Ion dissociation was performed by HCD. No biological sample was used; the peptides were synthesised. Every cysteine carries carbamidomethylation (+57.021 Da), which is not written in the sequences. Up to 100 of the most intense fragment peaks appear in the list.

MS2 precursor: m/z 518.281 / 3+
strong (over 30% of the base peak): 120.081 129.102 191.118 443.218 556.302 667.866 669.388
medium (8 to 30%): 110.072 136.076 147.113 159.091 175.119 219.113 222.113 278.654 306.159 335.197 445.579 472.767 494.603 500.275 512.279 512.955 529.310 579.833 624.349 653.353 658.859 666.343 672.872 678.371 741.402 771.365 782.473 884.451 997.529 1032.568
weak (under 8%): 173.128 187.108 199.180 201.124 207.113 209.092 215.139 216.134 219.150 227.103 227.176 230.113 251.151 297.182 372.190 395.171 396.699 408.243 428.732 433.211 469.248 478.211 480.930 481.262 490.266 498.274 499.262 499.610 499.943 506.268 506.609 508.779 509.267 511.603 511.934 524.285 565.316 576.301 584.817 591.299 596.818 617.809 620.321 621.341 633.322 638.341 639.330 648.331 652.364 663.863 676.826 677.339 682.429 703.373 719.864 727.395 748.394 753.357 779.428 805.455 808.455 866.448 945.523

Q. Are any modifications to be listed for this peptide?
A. None.

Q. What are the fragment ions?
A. y1 +R 175.12, y2 +M 306.16, y3 +H 443.22, y3++ 222.11, y4 +I 556.30, y4++ 278.65, y5 +I 669.39, y5++ 335.20, y6 +L 782.47, y8 +SY 1032.57, y11++ +SSK 667.87, y11+++ 445.58, y12++ +F 741.40, y12+++ 494.60, b2 +AF 219.11, b7 771.37, b8 +L 884.45, b9 +I 997.53, y5-NH3 652.36, y11-H2O++ 658.86, b7-H2O 753.36, b8-H2O 866.45, b9-H2O++ 490.27, a2 191.12, precursor-H2O+++ 512.28, int LI-CO 199.18, int SK 216.13, int LI 227.18, int IH 251.15, H immonium 110.07, F immonium 120.08, Y immonium 136.08

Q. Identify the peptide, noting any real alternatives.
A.
- AFSSKSYLIIHMR [almost certain, 99%]